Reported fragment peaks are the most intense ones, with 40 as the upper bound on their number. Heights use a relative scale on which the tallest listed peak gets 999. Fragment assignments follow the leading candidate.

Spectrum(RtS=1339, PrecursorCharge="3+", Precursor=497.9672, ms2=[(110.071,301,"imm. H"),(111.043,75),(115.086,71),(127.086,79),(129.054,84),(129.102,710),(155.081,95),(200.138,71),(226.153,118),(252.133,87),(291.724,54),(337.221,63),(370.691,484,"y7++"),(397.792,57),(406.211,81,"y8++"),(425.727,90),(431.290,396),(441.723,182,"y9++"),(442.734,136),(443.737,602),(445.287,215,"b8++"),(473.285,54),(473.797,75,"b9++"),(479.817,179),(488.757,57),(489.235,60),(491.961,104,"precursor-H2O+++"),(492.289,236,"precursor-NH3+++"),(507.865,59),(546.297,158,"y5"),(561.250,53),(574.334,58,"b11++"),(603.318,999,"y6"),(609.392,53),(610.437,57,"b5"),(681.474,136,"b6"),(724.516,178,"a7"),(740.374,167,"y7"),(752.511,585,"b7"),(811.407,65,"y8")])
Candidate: KRVLIAAHGNSLRG (prob. 90%)
Elemental formula: C64H114N24O17
Monoisotopic mass: 1490.8794 Da
Matched intensity: 55%
Measured neutral mass: 1490.880 Da
Residues the ladder does not order: K1-I5, N10-S11, L12-G14

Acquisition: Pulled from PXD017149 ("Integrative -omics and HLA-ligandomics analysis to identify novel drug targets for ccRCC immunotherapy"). The sample was prepared from Homo sapiens. Sample details: material: tumor tissue; clinical group: clear cell renal cell carcinoma; extract: HLA class II peptides (Tü39 and L243 immunoprecipitation). The samples were not digested with a protease. Setup: LTQ Orbitrap, HCD.